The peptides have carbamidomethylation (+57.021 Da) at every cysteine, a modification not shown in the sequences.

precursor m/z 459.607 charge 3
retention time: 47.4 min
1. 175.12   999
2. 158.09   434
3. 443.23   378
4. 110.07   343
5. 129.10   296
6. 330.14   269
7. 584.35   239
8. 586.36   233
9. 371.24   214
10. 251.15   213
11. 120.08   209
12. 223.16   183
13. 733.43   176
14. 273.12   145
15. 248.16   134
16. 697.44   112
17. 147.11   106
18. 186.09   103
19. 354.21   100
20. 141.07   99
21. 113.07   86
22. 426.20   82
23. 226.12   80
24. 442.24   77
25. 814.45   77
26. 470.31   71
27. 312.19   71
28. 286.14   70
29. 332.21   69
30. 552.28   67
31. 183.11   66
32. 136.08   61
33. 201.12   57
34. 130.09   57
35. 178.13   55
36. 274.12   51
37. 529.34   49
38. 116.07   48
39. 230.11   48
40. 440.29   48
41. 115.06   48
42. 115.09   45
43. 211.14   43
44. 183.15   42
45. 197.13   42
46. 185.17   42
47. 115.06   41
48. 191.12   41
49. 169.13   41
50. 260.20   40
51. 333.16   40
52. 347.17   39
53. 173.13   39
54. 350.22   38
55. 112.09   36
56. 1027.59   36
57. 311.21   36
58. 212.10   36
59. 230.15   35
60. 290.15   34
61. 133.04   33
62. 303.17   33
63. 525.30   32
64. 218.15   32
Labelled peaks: {"175.12": "y1", "371.24": "y3", "470.31": "y4", "584.35": "y5", "697.44": "y6", "1027.59": "y9", "251.15": "b2", "350.22": "b3", "552.28": "b5", "158.09": "y1-NH3", "354.21": "y3-NH3", "332.21": "b3-H2O", "223.16": "a2", "169.13": "internal VP-CO", "197.13": "internal VP", "110.07": "imm(H)", "112.09": "imm(R-NH3)"}
Candidate peptides:
- HLVSDKLNVPVR (0.99)
PTMs: none
Molecular formula: C61H105N19O17
Calculated monoisotopic mass: 1375.7936 Da
Bonds covered: 8 of 11
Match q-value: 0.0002
Neutral mass: 1375.799 Da

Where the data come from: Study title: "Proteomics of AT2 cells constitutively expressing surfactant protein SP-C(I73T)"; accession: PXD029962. Sampled organism(s): Mus musculus. The digesting enzyme was trypsin. The peptide ions were fragmented by HCD; the mass spectrometer was Q Exactive HF.